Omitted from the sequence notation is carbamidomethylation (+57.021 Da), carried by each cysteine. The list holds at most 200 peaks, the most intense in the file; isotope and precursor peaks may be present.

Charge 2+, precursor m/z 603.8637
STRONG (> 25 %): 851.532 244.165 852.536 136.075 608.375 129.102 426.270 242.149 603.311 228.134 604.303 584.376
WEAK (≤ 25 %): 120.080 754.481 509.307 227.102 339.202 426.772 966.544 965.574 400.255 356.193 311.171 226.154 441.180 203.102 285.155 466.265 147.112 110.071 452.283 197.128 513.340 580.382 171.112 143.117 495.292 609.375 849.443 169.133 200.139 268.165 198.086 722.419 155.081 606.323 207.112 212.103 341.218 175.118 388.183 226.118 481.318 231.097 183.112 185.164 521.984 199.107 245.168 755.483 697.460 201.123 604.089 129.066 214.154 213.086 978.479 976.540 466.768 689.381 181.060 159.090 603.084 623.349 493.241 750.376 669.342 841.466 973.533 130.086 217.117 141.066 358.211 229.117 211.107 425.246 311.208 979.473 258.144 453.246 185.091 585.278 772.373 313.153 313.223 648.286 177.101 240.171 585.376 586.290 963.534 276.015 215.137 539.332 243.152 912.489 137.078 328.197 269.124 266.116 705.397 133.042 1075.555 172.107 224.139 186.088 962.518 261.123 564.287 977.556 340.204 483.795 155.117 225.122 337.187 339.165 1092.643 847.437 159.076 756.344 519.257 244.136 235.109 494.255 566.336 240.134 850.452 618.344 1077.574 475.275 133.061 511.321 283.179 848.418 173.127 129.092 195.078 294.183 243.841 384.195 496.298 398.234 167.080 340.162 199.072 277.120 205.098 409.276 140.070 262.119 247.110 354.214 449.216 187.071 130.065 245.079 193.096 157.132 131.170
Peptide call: AGINPGIAIGVPK (firm)
Share of listed intensity explained: 43% | Backbone bonds with an ion: 10 of 12 | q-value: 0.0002 | Measured neutral mass: 1205.713 Da | Order not fixed by the main ion series: A1-G2, G10-V11
Marked peaks: y(1) = 147.112 | y(2) = 244.165 | y(4) = 400.255 | y(5) = 513.340 | y(6) = 584.376 | y(7) = 697.460 | y(8) = 754.481 | y(9) = 851.532 | y(9)^2+ = 426.270 | y(10) = 965.574 | b(2) = 129.066 | b(3) = 242.149 | b(4) = 356.193 | b(5) = 453.246 | b(7) = 623.349 | y(1)-18 = 129.102 | y(1)-17 = 130.086 | y(2)-18 = 226.154 | b(3)-18 = 224.139 | b(4)-17 = 339.165 | b(6)-17 = 493.241 | b(7)-17 = 606.323 | a(3) = 214.154 | a(4) = 328.197 | PGI internal = 268.165 | NPG internal = 269.124 | GIN internal = 285.155 | PGIA internal = 339.202 | AIGV internal = 341.218 | PGIAI internal = 452.283 | PGIAIG internal = 509.307 | b(3) 13C = 243.152 | y(2) 13C = 245.168 | PGIA internal 13C = 340.204 | y(9)^2+ 13C = 426.772 | y(6) 13C = 585.376 | y(8) 13C = 755.483 | y(9) 13C = 852.536

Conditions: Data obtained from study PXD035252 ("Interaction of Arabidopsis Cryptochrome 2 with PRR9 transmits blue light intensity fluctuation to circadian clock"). The biological source of the sample is Arabidopsis thaliana. Recorded for this sample: genotype: PRR9:PRR9-GFP transgenic; material: seedlings; treatment: blue light 40 µmol m-2 s-1; time: 5 h blue light from ZT0 (ZT5); medium: MS medium with 3% sucrose; extract: GFP-Trap immunoprecipitation of PRR9-GFP, on-bead trypsin digest. Proteolytic enzyme: trypsin. MS2 spectra: HCD, acquired on Orbitrap Fusion Lumos.